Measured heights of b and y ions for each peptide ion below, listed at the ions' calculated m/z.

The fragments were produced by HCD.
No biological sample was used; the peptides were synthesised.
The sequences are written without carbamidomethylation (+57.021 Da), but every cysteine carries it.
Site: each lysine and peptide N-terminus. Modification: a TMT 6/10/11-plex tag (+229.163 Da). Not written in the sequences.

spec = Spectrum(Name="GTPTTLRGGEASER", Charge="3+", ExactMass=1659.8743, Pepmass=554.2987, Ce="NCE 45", m_z=[175.12, 287.19, 304.16, 388.24, 391.19, 431.21, 462.23, 478.79, 485.29, 487.75, 535.81, 538.28, 586.34, 588.80, 591.27, 600.33, 635.85, 637.33, 648.29, 679.37, 705.32, 743.89, 800.47, 974.50], height=[1000, 170, 60, 700, 70, 30, 310, 40, 20, 30, 20, 20, 400, 30, 30, 250, 60, 70, 100, 30, 570, 50, 40, 10], annotation=["y_1", "b_1", "y_2", "b_2", "y_3", "y_8++", "y_4", "b_7++", "b_3", "y_9++", "b_9++", "y_10++", "b_4", "y_11++", "y_5", "b_10++", "b_11++", "y_12++", "y_6", "b_12++", "y_7", "b_13++", "b_6", "y_9"])

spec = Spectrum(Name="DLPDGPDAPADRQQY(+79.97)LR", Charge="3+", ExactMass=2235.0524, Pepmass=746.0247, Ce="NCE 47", m_z=[175.12, 288.20, 345.20, 458.28, 472.23, 529.74, 531.23, 555.33, 613.79, 649.31, 659.29, 670.36, 727.38, 783.86, 787.35, 939.46, 1010.50], height=[360, 60, 1000, 390, 80, 10, 50, 20, 30, 70, 30, 220, 130, 20, 10, 60, 10], annotation=["y_1", "y_2", "b_1", "b_2", "y_6++", "y_7++", "y_3", "b_3", "y_9++", "y_10++", "y_4", "b_4", "b_5", "y_13++", "y_5", "b_7", "b_8"])

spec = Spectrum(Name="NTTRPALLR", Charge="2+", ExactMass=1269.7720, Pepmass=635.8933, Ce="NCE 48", m_z=[175.12, 288.20, 344.21, 351.71, 400.23, 401.29, 435.75, 445.26, 546.31, 569.38, 702.41, 799.46], height=[1000, 80, 300, 70, 50, 40, 50, 240, 170, 280, 30, 40], annotation=["y_1", "y_2", "b_1", "b_4++", "b_5++", "y_3", "b_6++", "b_2", "b_3", "y_5", "b_4", "b_5"])

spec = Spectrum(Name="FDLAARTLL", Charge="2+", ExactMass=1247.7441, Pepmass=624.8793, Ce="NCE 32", m_z=[132.10, 245.19, 377.24, 452.27, 492.27, 502.79, 559.33, 573.37, 605.35, 644.41, 676.39, 747.42, 757.49, 872.52], height=[70, 120, 250, 640, 1000, 280, 510, 90, 210, 170, 390, 210, 900, 360], annotation=["y_1", "y_2", "b_1", "b_6++", "b_2", "b_7++", "b_8++", "y_5", "b_3", "y_6", "b_4", "b_5", "y_7", "y_8"])

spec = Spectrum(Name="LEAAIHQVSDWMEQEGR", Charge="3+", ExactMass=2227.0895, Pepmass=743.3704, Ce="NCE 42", m_z=[175.12, 232.14, 343.25, 361.18, 432.76, 472.30, 489.24, 496.79, 543.33, 546.32, 614.37, 618.28, 647.35, 727.46, 749.32, 864.51, 935.40, 1050.43, 1137.46, 1236.53, 1364.59, 1501.65], height=[80, 140, 100, 20, 120, 160, 90, 160, 390, 10, 1000, 60, 40, 650, 70, 40, 250, 30, 130, 80, 30, 10], annotation=["y_1", "y_2", "b_1", "y_3", "b_6++", "b_2", "y_4", "b_7++", "b_3", "b_8++", "b_4", "y_5", "b_10++", "b_5", "y_6", "b_6", "y_7", "y_8", "y_9", "y_10", "y_11", "y_12"])

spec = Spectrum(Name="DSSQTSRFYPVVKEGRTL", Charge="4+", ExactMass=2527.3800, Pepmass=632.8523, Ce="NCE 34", m_z=[132.10, 233.15, 345.20, 409.93, 432.23, 446.27, 466.79, 496.25, 516.32, 519.26, 565.34, 565.86, 569.79, 575.31, 594.35, 614.38, 647.32, 651.32, 652.03, 695.05, 695.92, 699.73, 699.85, 714.05, 728.74, 748.37, 749.38, 769.45, 798.91, 835.40], height=[90, 120, 370, 50, 80, 440, 80, 310, 120, 130, 20, 80, 180, 320, 110, 1000, 230, 470, 410, 620, 310, 40, 60, 190, 300, 140, 180, 360, 70, 40], annotation=["y_1", "y_2", "b_1", "y_9+++", "b_2", "y_4", "y_6++", "b_7++", "y_7++", "b_3", "y_12+++", "y_8++", "b_8++", "y_5", "y_13+++", "y_9++", "b_4", "b_9++", "b_13+++", "b_14+++", "y_10++", "y_16+++", "b_10++", "b_15+++", "y_17+++", "b_5", "b_11++", "y_11++", "b_12++", "b_6"])

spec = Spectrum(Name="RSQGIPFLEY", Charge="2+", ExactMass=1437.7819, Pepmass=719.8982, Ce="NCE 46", m_z=[182.08, 311.12, 386.24, 434.76, 473.30, 508.30, 564.84, 601.36, 658.38, 771.47, 868.52, 1015.59], height=[419, 14, 419, 838, 176, 189, 14, 203, 1000, 581, 68, 135], annotation=["y_1", "y_2", "b_5++", "b_6++", "b_2", "b_7++", "b_8++", "b_3", "b_4", "b_5", "b_6", "b_7"])

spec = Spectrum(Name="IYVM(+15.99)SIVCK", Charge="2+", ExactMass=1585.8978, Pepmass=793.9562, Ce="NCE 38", m_z=[343.25, 376.28, 506.32, 536.31, 605.39, 635.37, 748.46, 752.42, 835.49, 839.45, 952.54, 982.53, 1051.61, 1081.59, 1244.66], height=[1000, 350, 750, 560, 380, 430, 160, 60, 220, 60, 40, 40, 10, 20, 30], annotation=["b_1", "y_1", "b_2", "y_2", "b_3", "y_3", "y_4", "b_4", "y_5", "b_5", "b_6", "y_6", "b_7", "y_7", "y_8"])